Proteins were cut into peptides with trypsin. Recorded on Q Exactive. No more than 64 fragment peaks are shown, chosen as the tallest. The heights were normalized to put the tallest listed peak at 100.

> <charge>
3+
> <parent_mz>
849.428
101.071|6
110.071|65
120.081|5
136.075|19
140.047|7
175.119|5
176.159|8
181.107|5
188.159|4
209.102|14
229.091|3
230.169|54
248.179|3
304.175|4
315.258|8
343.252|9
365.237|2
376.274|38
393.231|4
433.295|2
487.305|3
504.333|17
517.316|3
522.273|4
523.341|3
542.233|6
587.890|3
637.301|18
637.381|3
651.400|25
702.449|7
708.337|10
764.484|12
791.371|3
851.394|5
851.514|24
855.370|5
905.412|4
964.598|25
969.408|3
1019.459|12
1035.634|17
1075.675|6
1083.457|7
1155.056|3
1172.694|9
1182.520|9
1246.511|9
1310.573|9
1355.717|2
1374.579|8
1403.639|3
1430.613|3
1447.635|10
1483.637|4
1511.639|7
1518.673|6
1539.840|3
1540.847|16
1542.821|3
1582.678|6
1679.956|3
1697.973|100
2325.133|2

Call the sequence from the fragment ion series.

The precursor at m/z 849.428 with charge 3+ has a neutral mass of 2545.262 Da.

y ladder (C-terminus first), start = water + proton (19.018):
y1 376.274: +357.256 = K(+229.16)
y2 504.333: +128.059 = Q
y3 651.400: +147.067 = F
y4 764.484: +113.084 = L/I
y5 851.514: +87.030 = S
y6 964.598: +113.084 = L/I
y7 1035.634: +71.036 = A
y8 1172.694: +137.060 = H
Gap between the last y ion and the whole peptide (MH+): 1373.58 = a gap that this step does not resolve

In the b series, reading runs from the N-terminus and begins at a proton (1.007):
b1 393.231: +392.224 = Y with the terminal +229.16
b2 522.273: +129.042 = E
b3 637.301: +115.028 = D
b4 708.337: +71.036 = A
b5 855.370: +147.033 = M(+15.99)
b6 969.408: +114.038 = N
b7 1083.457: +114.049 = N
b8 1246.511: +163.054 = Y
b9 1374.579: +128.068 = Q
b10 1511.639: +137.060 = H
b11 1582.678: +71.039 = A

Peptide matched to the spectrum: [+229.1629]-YEDAM[+15.9949]NNYQHALSLFQK[+229.1629], computed mass 2545.268 Da. Caveat: nothing in these steps tells L from I.

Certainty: very strong
Ion assignments: 376.274 is y1+, 504.333 is y2+, 651.400 is y3+, 764.484 is y4+, 851.514 is y5+, 964.598 is y6+, 1035.634 is y7+, 1172.694 is y8+, 393.231 is b1+, 522.273 is b2+, 637.301 is b3+, 708.337 is b4+, 855.370 is b5+, 969.408 is b6+, 1083.457 is b7+, 1246.511 is b8+, 1374.579 is b9+, 1511.639 is b10+, 1582.678 is b11+, 487.305 is y2-NH3+, 791.371 is b5-CH4SO+, 905.412 is b6-CH4SO+, 1019.459 is b7-CH4SO+, 1182.520 is b8-CH4SO+, 1310.573 is b9-CH4SO+, 1447.635 is b10-CH4SO+, 1518.673 is b11-CH4SO+, 365.237 is a1+, 1483.637 is a10+, 181.107 is internal HA-CO, 209.102 is internal HA, 229.091 is internal NN, 101.071 is immonium Q, 110.071 is immonium H, 120.081 is immonium F, 136.075 is immonium Y, 230.169 is cleaved tag